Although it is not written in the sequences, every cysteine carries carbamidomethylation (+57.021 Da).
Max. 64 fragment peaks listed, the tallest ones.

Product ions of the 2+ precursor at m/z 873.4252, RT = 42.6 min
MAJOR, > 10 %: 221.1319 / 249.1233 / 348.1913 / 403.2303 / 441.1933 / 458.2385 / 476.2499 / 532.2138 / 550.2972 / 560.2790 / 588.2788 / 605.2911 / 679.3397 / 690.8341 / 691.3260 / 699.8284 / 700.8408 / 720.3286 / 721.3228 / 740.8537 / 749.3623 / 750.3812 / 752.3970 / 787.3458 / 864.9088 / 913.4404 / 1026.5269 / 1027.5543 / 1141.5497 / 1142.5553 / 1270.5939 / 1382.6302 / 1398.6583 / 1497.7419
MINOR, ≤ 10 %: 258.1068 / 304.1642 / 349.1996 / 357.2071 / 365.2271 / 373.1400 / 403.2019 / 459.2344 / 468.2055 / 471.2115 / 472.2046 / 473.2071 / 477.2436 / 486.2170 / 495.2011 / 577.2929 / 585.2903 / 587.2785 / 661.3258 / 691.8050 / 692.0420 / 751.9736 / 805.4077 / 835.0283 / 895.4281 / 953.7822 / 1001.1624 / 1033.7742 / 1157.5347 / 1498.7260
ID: TFVQEDIYAEFVER - 0.99
Error: +2.9 ppm; Intensity explained: 72%; Cleavages seen: 11 of 13; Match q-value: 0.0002; Measured neutral mass: 1744.836 Da; Order not shown by the fragments: T1-F2, E13-R14
Peak annotations: 304.1642 is y2 +ER; 403.2303 is y3 +V; 550.2972 is y4 +F; 679.3397 is y5 +E; 750.3812 is y6 +A; 913.4404 is y7 +Y; 1026.5269 is y8 +I; 1141.5497 is y9 +D; 1270.5939 is y10 +E; 1398.6583 is y11 +Q; 699.8284 is y11 2+; 749.3623 is y12 2+ +V; 249.1233 is b2 +TF; 348.1913 is b3 +V; 476.2499 is b4 +Q; 605.2911 is b5 +E; 720.3286 is b6 +D; 661.3258 is y5-H2O; 895.4281 is y7-H2O; 691.3260 is y11-NH3 2+; 740.8537 is y12-NH3 2+; 458.2385 is b4-H2O; 587.2785 is b5-H2O; 221.1319 is a2; 864.9088 is precursor-NH3 2+; 258.1068 is QE internal; 472.2046 is VQED internal; 486.2170 is QEDI internal; 1142.5553 is y9 13C

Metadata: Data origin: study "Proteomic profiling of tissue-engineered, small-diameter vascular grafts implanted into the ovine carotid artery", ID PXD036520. The biological source of the sample is Ovis aries. Digested with trypsin. The spectra were recorded on timsTOF Pro.